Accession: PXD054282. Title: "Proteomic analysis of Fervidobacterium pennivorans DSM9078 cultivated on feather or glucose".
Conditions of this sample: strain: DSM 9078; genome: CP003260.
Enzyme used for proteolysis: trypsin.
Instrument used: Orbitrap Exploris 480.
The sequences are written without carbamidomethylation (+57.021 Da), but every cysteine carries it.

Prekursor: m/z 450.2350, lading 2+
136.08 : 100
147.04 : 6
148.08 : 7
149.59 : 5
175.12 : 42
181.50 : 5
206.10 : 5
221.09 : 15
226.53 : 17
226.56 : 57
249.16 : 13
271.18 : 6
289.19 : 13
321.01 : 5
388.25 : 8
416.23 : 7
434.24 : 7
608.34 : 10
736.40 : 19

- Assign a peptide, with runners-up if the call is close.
  YGAGYVAAK (near certain, 99%)

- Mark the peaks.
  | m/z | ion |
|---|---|
| 136.08 | imm. Y |
| 221.09 | b2 |
| 271.18 | y3-H2O |
| 289.19 | y3 |
| 388.25 | y4 |
| 608.34 | y6 |
| 736.40 | y8 |

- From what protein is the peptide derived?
  GTPase (Ferpe_0985, H9UC52), residues 334 to 342.

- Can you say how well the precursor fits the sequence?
  Calculated m/z 450.2347 implies an error of +0.6 ppm.